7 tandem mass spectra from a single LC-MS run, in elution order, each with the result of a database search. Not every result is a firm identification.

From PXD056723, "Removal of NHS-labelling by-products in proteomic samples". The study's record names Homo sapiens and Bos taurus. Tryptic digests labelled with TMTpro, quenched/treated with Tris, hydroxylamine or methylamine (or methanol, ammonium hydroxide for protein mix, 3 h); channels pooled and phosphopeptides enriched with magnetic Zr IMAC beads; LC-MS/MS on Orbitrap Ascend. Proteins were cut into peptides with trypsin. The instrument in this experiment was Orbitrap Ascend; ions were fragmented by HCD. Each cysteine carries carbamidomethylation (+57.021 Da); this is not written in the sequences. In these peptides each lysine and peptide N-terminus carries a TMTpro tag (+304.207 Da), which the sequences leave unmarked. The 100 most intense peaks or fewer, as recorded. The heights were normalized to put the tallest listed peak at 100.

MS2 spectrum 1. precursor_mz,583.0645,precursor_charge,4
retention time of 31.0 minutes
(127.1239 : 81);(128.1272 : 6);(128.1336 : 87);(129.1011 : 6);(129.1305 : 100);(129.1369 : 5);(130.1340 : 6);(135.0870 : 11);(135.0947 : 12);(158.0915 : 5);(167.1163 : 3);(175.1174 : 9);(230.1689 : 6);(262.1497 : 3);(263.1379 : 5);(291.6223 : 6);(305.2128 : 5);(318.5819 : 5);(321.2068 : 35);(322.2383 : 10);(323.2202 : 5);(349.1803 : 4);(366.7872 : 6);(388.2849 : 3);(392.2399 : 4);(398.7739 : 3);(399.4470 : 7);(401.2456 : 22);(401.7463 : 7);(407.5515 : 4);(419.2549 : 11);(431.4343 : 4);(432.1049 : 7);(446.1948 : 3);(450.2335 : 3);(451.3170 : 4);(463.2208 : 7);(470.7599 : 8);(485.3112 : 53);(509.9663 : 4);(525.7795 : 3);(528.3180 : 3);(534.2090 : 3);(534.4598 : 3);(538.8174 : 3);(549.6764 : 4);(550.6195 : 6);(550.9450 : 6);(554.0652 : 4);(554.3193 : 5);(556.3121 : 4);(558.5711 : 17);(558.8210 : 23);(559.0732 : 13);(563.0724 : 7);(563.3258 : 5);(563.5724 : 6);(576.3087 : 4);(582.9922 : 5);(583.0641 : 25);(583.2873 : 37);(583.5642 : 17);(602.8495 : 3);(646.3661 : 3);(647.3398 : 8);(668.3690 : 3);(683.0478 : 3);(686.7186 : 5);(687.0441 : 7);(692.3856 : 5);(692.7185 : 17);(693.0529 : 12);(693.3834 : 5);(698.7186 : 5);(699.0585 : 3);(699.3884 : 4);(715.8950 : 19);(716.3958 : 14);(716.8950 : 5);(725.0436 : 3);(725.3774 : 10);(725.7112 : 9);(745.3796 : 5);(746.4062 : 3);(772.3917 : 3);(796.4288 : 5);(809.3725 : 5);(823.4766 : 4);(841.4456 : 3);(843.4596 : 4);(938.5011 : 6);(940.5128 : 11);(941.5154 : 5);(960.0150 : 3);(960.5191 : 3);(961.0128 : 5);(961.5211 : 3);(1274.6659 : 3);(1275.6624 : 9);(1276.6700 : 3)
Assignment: LARSS[Phospho]PEQPRPSTSK - 85%; alternatively another sequence or form - 15%
Fragment annotation:
reporter ion 127.1239
reporter ion 128.1272
reporter ion 128.1336
reporter ion 129.1305
reporter ion 129.1369
reporter ion 130.1340
cleaved tag 305.2128
b3^2 323.2202
b5-98^2 401.2456
b5-98^2 13C 401.7463
b5^2 450.2335
y1 451.3170
y7^2 538.8174
prec-98^4 558.5711
prec-98^4 13C 558.8210
prec-98^4 13C2 559.0732
prec^4 583.0641
y8^2 602.8495
y10^2 715.8950
y10^2 13C 716.3958
y10^2 13C2 716.8950
b10-17^2 745.3796
y5 823.4766

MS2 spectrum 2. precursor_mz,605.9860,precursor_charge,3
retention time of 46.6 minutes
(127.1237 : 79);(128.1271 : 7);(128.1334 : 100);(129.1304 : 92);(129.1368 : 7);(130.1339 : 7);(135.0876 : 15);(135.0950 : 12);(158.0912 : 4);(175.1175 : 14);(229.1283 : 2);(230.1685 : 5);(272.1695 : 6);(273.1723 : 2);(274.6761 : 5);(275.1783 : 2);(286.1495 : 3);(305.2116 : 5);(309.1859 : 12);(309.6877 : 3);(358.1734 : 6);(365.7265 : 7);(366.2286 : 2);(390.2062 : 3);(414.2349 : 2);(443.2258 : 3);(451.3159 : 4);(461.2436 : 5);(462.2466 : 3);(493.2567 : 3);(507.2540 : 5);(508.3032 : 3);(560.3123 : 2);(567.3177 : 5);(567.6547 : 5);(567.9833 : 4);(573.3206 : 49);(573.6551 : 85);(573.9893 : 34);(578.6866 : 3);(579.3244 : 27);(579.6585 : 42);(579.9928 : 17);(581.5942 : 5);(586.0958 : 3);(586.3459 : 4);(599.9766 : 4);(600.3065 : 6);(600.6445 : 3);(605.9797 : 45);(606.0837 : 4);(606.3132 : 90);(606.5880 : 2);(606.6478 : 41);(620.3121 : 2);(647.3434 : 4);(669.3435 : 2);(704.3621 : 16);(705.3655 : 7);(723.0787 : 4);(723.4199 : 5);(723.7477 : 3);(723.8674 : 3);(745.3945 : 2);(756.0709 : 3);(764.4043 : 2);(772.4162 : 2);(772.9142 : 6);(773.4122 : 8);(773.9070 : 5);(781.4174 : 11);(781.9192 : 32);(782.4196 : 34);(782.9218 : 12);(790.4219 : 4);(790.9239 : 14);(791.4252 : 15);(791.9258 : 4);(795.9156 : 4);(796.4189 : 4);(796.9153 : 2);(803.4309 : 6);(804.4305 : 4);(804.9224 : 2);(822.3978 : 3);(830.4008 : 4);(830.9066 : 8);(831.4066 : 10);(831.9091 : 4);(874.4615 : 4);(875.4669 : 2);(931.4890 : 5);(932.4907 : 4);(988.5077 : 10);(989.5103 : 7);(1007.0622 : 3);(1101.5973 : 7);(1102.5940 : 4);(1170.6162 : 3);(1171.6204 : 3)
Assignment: SRS[Phospho]LGGAVGSVASGAR - 85%; alternatively S[Phospho]RSLGGAVGSVASGAR - 5%
Fragment annotation for the leading candidate:
reporter ion 127.1237
reporter ion 128.1271
reporter ion 128.1334
reporter ion 129.1304
reporter ion 129.1368
reporter ion 130.1339
y1-17 158.0912
y1 175.1175
y2-17 229.1283
b2^2 274.6761
b2^2 13C 275.1783
y3-17 286.1495
cleaved tag 305.2116
b3-98^2 309.1859
b3-98^2 13C 309.6877
b3^2 358.1734
b4-98^2 365.7265
b4-98^2 13C 366.2286
y4 390.2062
b5^2 443.2258
y5 461.2436
y5 13C 462.2466
b7^2 507.2540
y6 560.3123
prec-98^3 573.3206
prec-98^3 13C 573.6551
prec-98^3 13C2 573.9893
prec-18^3 599.9766
prec-17^3 600.3065
prec-17^3 13C 600.6445
prec^3 605.9797
prec^3 13C 606.3132
prec^3 13C2 606.6478
y7 647.3434
b11-18^2 669.3435
y8 704.3621
y8 13C 705.3655
b15-98^2 772.4162
y9 803.4309
y9 13C 804.4305
y10 874.4615
y10 13C 875.4669
y11 931.4890
y11 13C 932.4907
y12 988.5077
y12 13C 989.5103
y13 1101.5973
y13 13C 1102.5940
y14-98 1170.6162
y14-98 13C 1171.6204

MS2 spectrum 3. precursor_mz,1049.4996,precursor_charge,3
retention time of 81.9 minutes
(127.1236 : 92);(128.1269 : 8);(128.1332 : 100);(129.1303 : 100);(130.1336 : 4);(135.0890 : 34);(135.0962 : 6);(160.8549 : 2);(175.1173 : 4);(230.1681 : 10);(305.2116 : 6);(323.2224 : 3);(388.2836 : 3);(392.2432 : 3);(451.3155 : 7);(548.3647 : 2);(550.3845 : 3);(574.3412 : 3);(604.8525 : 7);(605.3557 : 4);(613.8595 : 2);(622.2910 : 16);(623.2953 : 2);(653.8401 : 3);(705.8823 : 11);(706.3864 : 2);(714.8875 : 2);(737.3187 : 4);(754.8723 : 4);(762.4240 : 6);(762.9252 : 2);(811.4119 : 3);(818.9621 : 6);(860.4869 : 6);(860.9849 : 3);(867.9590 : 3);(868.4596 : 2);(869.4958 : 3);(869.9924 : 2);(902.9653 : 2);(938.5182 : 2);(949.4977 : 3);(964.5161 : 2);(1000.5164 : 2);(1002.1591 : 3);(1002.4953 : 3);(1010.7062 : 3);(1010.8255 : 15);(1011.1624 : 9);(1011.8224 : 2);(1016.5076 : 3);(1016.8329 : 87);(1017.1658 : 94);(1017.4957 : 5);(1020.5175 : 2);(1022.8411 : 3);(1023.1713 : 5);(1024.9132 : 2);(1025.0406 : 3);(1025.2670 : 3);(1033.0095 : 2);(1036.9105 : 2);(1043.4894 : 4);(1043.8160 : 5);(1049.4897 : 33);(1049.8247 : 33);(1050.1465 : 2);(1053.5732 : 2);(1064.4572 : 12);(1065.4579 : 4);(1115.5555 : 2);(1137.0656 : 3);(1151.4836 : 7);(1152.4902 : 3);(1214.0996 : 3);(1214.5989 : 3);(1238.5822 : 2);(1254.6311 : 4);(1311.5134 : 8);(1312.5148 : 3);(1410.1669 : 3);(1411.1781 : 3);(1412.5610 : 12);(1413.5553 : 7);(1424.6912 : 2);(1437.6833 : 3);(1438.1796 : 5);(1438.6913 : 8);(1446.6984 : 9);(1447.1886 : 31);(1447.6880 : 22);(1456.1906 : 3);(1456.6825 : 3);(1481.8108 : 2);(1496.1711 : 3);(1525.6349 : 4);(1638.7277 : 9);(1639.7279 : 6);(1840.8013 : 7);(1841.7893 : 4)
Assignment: SLS[Phospho]KSDSDLLTCSPTEDATMGSR - 75%; alternatively SLSKS[Phospho]DSDLLTCSPTEDATMGSR - 20%
Fragment annotation for the leading candidate:
reporter ion 127.1236
reporter ion 128.1269
reporter ion 128.1332
reporter ion 129.1303
reporter ion 130.1336
y1 175.1173
cleaved tag 305.2116
b1 392.2432
b3-98 574.3412
b6-98^2 604.8525
b6-98^2 13C 605.3557
y6 622.2910
y6 13C 623.2953
b6^2 653.8401
b8-98^2 705.8823
b8-98^2 13C 706.3864
y7 737.3187
b8^2 754.8723
b9-98^2 762.4240
b9-98^2 13C 762.9252
b9^2 811.4119
b10-98^2 818.9621
b10^2 867.9590
b10^2 13C 868.4596
b11-98^2 869.4958
b11-98^2 13C 869.9924
b12-98^2 949.4977
prec-98^3 1016.8329
prec-98^3 13C 1017.1658
prec-98^3 13C2 1017.4957
b13-18^2 1033.0095
prec-18^3 1043.4894
prec-18^3 13C 1043.8160
prec^3 1049.4897
prec^3 13C 1049.8247
y10 1064.4572
y10 13C 1065.4579
y11 1151.4836
y11 13C 1152.4902
b17-98^2 1214.0996
b17-98^2 13C 1214.5989
y12 1311.5134
y12 13C 1312.5148
y13 1412.5610
y13 13C 1413.5553
b22-98^2 1437.6833
b22-98^2 13C 1438.1796
b22-98^2 13C2 1438.6913
y14 1525.6349
y15 1638.7277
y15 13C 1639.7279
y17 1840.8013
y17 13C 1841.7893

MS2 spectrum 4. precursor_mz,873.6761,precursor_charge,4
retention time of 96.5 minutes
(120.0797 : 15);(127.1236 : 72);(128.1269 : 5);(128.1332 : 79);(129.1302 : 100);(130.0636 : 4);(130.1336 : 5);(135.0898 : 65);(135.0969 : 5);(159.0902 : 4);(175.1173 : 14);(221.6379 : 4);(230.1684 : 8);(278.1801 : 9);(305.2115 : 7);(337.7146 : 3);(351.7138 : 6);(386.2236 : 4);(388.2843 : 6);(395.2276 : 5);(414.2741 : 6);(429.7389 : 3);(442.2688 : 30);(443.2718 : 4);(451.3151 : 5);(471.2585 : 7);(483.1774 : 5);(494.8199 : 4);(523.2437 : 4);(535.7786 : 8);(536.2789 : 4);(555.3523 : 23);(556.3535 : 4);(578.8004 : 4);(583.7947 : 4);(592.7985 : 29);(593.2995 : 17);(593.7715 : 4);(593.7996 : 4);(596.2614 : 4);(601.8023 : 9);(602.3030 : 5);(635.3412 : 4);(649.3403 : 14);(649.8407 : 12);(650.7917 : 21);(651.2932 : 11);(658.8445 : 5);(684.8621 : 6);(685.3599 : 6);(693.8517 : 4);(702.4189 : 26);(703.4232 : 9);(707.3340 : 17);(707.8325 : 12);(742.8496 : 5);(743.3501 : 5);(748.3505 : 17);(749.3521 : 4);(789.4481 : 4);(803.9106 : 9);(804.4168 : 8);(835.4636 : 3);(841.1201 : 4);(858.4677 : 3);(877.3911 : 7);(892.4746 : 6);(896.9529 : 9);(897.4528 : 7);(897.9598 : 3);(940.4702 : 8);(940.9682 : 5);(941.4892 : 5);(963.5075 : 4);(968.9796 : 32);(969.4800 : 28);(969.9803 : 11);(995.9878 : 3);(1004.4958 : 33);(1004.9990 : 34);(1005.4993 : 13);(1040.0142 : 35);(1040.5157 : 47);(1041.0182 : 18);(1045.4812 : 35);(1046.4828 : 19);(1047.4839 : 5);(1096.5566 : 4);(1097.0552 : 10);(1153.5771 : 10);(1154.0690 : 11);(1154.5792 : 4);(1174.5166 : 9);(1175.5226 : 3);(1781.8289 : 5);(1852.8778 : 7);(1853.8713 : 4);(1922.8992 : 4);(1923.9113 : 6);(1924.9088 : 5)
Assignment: HLFSS[Phospho]TENLAAGSWKEPAEGGGLSSDR - 95%
Fragment annotation:
Imm-F 120.0797
reporter ion 127.1236
reporter ion 128.1269
reporter ion 128.1332
reporter ion 129.1302
reporter ion 130.1336
Imm-W 159.0902
y1 175.1173
b1^2 221.6379
b2^2 278.1801
cleaved tag 305.2115
b3^2 351.7138
b4-18^2 386.2236
b4^2 395.2276
a1 414.2741
b5-98^2 429.7389
b1 442.2688
b1 13C 443.2718
y11^2 523.2437
b2 555.3523
b2 13C 556.3535
b7^2 593.7715
b8-98^2 601.8023
b8-98^2 13C 602.3030
b8^2 650.7917
b8^2 13C 651.2932
b3 702.4189
b3 13C 703.4232
b9^2 707.3340
b9^2 13C 707.8325
b10^2 742.8496
b10^2 13C 743.3501
y8 748.3505
y8 13C 749.3521
b4 789.4481
y13^2 803.9106
y13^2 13C 804.4168
b5-98 858.4677
y9 877.3911
y14^2 896.9529
y14^2 13C 897.4528
y14^2 13C2 897.9598
y15^2 940.4702
y15^2 13C 940.9682
y16^2 968.9796
y16^2 13C 969.4800
y16^2 13C2 969.9803
y17^2 1004.4958
y17^2 13C 1004.9990
y17^2 13C2 1005.4993
y18^2 1040.0142
y18^2 13C 1040.5157
y18^2 13C2 1041.0182
y11 1045.4812
y11 13C 1046.4828
y11 13C2 1047.4839
y19^2 1096.5566
y19^2 13C 1097.0552
y20^2 1153.5771
y20^2 13C 1154.0690
y20^2 13C2 1154.5792
y12 1174.5166
y12 13C 1175.5226

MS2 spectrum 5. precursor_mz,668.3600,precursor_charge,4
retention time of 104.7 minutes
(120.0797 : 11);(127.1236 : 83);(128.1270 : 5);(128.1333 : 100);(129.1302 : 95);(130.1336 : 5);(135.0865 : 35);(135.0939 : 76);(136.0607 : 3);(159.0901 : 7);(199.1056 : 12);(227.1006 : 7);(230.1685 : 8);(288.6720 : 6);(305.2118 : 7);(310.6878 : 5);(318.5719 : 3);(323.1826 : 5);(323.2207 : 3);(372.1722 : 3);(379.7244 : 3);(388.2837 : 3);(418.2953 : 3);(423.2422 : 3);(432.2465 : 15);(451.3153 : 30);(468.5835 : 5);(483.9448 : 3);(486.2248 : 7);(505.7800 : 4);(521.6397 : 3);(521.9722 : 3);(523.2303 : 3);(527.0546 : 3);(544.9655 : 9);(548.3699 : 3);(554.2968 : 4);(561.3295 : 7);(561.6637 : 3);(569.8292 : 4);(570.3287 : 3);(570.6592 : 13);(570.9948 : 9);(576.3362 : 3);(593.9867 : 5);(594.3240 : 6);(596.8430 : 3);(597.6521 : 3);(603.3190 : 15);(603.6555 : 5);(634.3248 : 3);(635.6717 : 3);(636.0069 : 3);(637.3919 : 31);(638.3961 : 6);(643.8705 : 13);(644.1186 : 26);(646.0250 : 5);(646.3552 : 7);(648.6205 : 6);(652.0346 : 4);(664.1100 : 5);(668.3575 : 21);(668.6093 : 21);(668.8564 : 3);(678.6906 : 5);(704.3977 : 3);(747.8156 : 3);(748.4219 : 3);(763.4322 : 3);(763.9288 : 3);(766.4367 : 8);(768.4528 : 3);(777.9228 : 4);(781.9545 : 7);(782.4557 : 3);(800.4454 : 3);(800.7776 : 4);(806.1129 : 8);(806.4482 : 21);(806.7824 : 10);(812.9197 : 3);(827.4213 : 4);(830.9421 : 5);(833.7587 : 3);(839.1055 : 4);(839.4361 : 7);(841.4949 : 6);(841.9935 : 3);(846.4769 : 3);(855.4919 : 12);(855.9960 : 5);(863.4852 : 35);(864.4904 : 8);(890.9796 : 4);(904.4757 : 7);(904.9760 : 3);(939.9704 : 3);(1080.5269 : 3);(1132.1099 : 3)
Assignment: RDS[Phospho]LDKSGLFPEWK - 98%
Fragment annotation:
Imm-F 120.0797
reporter ion 127.1236
reporter ion 128.1270
reporter ion 128.1333
reporter ion 129.1302
reporter ion 130.1336
Imm-W 159.0901
internal PE-28 199.1056
internal PE 227.1006
b2^2 288.6720
cleaved tag 305.2118
y2-17^2 310.6878
b3-98^2 323.1826
b3^2 372.1722
b4-98^2 379.7244
y4-18^2 423.2422
y4^2 432.2465
y1 451.3153
b6^3 468.5835
b5^2 486.2248
y5^2 505.7800
b9^3 554.2968
b2 576.3362
b10^3 603.3190
b10^3 13C 603.6555
b11^3 635.6717
b11^3 13C 636.0069
y2 637.3919
y2 13C 638.3961
prec-98^4 643.8705
prec-98^4 13C 644.1186
prec-17^4 664.1100
prec^4 668.3575
prec^4 13C 668.6093
prec^4 13C2 668.8564
y3-18 748.4219
y3 766.4367
b9-98^2 781.9545
b9-98^2 13C 782.4557
b9^2 830.9421
y9-18^2 841.4949
y9-18^2 13C 841.9935
b10-98^2 855.4919
b10-98^2 13C 855.9960
y4 863.4852
y4 13C 864.4904
b10^2 904.4757
b10^2 13C 904.9760

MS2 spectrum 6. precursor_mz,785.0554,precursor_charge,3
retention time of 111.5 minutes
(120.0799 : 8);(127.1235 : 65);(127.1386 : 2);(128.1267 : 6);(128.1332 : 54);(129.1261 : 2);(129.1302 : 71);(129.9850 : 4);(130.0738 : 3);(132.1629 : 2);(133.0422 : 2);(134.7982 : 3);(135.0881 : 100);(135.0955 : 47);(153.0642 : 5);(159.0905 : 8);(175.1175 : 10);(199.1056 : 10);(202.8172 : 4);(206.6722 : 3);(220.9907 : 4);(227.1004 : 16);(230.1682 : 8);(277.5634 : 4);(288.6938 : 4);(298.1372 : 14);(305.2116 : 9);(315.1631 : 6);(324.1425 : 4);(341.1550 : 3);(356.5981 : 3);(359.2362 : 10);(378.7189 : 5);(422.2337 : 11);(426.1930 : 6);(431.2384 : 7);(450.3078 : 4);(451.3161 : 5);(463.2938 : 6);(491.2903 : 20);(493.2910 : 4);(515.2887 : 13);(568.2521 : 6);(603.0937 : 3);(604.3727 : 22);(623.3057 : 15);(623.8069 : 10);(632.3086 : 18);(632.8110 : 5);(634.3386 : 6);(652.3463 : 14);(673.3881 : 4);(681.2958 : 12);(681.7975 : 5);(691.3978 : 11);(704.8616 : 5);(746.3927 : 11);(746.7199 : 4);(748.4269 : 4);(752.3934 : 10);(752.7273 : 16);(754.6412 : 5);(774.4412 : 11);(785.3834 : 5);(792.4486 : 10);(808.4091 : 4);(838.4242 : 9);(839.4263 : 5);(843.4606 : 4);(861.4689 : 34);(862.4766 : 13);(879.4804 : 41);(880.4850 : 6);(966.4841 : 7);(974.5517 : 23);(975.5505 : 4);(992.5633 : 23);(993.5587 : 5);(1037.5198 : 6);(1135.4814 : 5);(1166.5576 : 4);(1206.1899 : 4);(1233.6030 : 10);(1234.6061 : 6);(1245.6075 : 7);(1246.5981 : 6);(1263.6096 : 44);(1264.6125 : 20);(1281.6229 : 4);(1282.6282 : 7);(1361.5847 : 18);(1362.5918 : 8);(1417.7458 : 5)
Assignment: WLSTSIPEAQWHSS[Phospho]LAR - 55%; alternatively WLSTSIPEAQWHS[Phospho]SLAR - 40%
Fragment annotation for the leading candidate:
reporter ion 127.1235
reporter ion 127.1386
reporter ion 128.1267
reporter ion 128.1332
reporter ion 129.1261
reporter ion 129.1302
Imm-W 159.0905
y1 175.1175
internal PE-28 199.1056
internal PE 227.1004
internal PEA 298.1372
cleaved tag 305.2116
internal WH 324.1425
y3 359.2362
internal PEAQ 426.1930
a1 463.2938
b1 491.2903
y5-98 515.2887
y9^2 568.2521
b2 604.3727
y11-98^2 632.3086
y11-98^2 13C 632.8110
y6-98 652.3463
b3-18 673.3881
y11^2 681.2958
y11^2 13C 681.7975
b3 691.3978
prec-98^3 752.3934
prec-98^3 13C 752.7273
b4-18 774.4412
b4 792.4486
y7-98 838.4242
y7-98 13C 839.4263
b5-18 861.4689
b5-18 13C 862.4766
b5 879.4804
b5 13C 880.4850
y8-98 966.4841
b6-18 974.5517
b6-18 13C 975.5505
b6 992.5633
b6 13C 993.5587
y9-98 1037.5198
y9 1135.4814
y10-98 1166.5576
y11-98 1263.6096
y11-98 13C 1264.6125
y11 1361.5847
y11 13C 1362.5918
b10 1417.7458

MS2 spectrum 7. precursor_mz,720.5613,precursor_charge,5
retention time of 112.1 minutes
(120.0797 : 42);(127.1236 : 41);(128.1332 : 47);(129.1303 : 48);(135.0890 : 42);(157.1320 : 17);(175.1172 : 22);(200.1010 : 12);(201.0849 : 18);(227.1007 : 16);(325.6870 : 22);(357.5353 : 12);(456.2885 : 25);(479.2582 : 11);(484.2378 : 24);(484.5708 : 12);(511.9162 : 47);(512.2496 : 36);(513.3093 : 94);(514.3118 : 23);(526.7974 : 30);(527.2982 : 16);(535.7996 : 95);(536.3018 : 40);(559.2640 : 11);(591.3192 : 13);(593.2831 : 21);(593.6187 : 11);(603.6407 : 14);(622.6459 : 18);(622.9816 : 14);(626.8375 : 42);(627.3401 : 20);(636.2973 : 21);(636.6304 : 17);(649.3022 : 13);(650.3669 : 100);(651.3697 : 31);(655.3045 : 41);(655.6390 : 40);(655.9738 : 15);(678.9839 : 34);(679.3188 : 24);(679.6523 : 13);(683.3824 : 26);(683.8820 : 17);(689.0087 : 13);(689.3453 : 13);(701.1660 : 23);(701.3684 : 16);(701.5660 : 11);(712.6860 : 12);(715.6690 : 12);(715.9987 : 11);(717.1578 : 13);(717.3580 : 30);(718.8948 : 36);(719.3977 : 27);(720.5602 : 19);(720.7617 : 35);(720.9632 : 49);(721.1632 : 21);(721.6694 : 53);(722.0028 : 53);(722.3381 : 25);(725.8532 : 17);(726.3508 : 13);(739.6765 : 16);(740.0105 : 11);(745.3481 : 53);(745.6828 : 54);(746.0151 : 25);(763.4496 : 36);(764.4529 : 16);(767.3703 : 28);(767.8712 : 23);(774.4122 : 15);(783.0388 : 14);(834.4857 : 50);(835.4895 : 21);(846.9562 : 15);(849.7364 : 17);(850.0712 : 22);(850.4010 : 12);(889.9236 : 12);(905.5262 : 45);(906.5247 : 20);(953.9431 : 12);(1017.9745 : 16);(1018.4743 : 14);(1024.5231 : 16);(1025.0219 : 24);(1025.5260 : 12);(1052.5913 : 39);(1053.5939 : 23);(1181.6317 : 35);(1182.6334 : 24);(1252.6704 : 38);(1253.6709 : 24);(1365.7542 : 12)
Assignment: RPAERSS[Phospho]PGQTPEEGAQALAEFAALHGPALR - 85%; alternatively RPAERS[Phospho]SPGQTPEEGAQALAEFAALHGPALR - 15%
Fragment annotation for the leading candidate:
Imm-F 120.0797
reporter ion 127.1236
reporter ion 128.1332
reporter ion 129.1303
y1 175.1172
internal AQ 200.1010
internal AE 201.0849
internal PE 227.1007
y6^2 325.6870
y4 456.2885
b10^3 484.2378
b10^3 13C 484.5708
y5 513.3093
y5 13C 514.3118
y10^2 526.7974
y10^2 13C 527.2982
b7-98^2 535.7996
b7-98^2 13C 536.3018
y11^2 591.3192
b13^3 593.2831
b13^3 13C 593.6187
y12^2 626.8375
y12^2 13C 627.3401
b14^3 636.2973
b14^3 13C 636.6304
y6 650.3669
y6 13C 651.3697
b15^3 655.3045
b15^3 13C 655.6390
b15^3 13C2 655.9738
b16^3 678.9839
b16^3 13C 679.3188
b16^3 13C2 679.6523
y13^2 683.3824
y13^2 13C 683.8820
prec-17^5 717.1578
prec-17^5 13C 717.3580
y14^2 718.8948
y14^2 13C 719.3977
prec^5 720.5602
prec^5 13C 720.7617
prec^5 13C2 720.9632
prec^5 13C3 721.1632
b10^2 725.8532
b10^2 13C 726.3508
b18^3 745.3481
b18^3 13C 745.6828
b18^3 13C2 746.0151
y7 763.4496
y7 13C 764.4529
b11-18^2 767.3703
b11-18^2 13C 767.8712
y15-17^2 774.4122
b19^3 783.0388
y8 834.4857
y8 13C 835.4895
y17^2 846.9562
b21^3 849.7364
b21^3 13C 850.0712
b21^3 13C2 850.4010
y9 905.5262
y9 13C 906.5247
b14^2 953.9431
b16^2 1017.9745
b16^2 13C 1018.4743
y20^2 1024.5231
y20^2 13C 1025.0219
y20^2 13C2 1025.5260
y10 1052.5913
y10 13C 1053.5939
y11 1181.6317
y11 13C 1182.6334
y12 1252.6704
y12 13C 1253.6709
y13 1365.7542